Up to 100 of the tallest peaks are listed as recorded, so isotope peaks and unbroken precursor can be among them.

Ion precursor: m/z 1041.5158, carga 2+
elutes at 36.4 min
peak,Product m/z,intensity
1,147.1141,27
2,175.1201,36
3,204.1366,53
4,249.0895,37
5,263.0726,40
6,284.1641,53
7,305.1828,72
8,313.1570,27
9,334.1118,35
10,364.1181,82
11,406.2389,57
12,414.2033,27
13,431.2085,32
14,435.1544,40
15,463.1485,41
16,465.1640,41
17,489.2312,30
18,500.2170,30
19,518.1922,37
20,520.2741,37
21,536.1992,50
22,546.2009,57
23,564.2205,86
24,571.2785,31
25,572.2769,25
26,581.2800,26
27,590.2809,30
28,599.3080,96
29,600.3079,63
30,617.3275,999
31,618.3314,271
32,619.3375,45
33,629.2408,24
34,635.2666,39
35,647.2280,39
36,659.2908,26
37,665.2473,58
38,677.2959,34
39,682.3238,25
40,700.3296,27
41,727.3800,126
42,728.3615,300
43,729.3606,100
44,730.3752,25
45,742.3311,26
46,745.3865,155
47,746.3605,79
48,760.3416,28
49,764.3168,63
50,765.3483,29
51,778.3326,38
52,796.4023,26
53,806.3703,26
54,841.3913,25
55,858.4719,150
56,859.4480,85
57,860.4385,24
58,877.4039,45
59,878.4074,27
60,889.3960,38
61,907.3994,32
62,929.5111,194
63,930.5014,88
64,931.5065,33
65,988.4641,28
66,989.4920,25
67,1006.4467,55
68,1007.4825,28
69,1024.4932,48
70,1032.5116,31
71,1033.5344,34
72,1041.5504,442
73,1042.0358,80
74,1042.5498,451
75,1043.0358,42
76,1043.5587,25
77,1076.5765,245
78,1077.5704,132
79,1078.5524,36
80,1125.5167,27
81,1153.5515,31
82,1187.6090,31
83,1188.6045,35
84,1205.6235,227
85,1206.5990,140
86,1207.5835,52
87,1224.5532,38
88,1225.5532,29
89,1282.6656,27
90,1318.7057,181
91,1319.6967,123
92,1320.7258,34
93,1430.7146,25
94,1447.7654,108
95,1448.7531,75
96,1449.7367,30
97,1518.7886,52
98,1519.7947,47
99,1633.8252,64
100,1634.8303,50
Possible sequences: {"VTTM(+15.99)DAELEFAIQPNTTGK": "confident"}
Elemental formula: C89H144N22O33S
Calculated mass: 2080.9987 Da
Matched intensity: 60%
Cleavages seen: 15 of 18
Peak identities:
ion	m/z
y1	147.1141
y2	204.1366
int TM(+15.99)	249.0895
int M(+15.99)D	263.0726
b3-H2O	284.1641
y3	305.1828
int TM(+15.99)D	364.1181
y4	406.2389
int PNTT	414.2033
int TM(+15.99)DA	435.1544
int M(+15.99)DAE	463.1485
int TTM(+15.99)D	465.1640
y5	520.2741
b6-CH4SO	571.2785
y6-H2O	599.3080
y6-H2O 13C	600.3079
y6	617.3275
y6 13C	618.3314
y6 13C2	619.3375
b6	635.2666
y7-H2O	727.3800
y7-NH3	728.3615
y7-NH3 13C	729.3606
y7	745.3865
b7	764.3168
y8	858.4719
b8	877.4039
b8 13C	878.4074
y9	929.5111
b9	1006.4467
parent-H2O++	1032.5116
y10	1076.5765
y10 13C	1077.5704
y11-H2O	1187.6090
y11-NH3	1188.6045
y11	1205.6235
b11	1224.5532
b11 13C	1225.5532
y12	1318.7057
y13-NH3	1430.7146
y13	1447.7654
y14	1518.7886
y14 13C	1519.7947
y15	1633.8252
y15 13C	1634.8303

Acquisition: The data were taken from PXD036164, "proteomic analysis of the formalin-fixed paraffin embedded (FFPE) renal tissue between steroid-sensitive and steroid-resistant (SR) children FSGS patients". The sample derives from Homo sapiens. The protease used was trypsin. Fragment spectra were generated by HCD and measured on Q Exactive HF.